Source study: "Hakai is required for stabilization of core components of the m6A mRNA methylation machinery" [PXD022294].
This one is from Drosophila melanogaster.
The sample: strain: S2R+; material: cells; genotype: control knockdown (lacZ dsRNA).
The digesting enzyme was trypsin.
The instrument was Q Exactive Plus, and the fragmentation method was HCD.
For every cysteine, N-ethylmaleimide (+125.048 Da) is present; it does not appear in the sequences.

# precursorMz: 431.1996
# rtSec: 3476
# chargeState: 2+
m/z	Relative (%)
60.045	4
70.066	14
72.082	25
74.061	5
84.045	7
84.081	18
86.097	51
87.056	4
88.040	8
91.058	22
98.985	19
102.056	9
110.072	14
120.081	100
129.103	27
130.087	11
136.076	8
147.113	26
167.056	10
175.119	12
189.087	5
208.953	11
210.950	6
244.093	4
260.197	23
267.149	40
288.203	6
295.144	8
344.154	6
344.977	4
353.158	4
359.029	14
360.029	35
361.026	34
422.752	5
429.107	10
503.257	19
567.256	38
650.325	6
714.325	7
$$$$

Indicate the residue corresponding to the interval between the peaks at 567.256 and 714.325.
The distance between the peaks is 147.069, which fits the residue mass of phenylalanine (F), 147.068.

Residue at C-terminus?
Residue: arginine (R).

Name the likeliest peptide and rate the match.
FFGSTM[Oxidation]R
Est. probability: 95%
Also possible: n/a

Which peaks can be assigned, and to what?
60.045,Imm-S
74.061,Imm-T
120.081,Imm-F
175.119,y1
267.149,a2
295.144,b2
503.257,y5-CH4SO
567.256,y5
650.325,y6-CH4SO
714.325,y6

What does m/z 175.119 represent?
m/z 175.119 is due to y1, that is, the last residue (R), charge 1+.

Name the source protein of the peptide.
WD repeat-containing protein 44 (CG31035, Q8IMK1), residues 635 to 641 (other genes whose proteins hold it: 3).

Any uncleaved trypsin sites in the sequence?
No missed cleavages.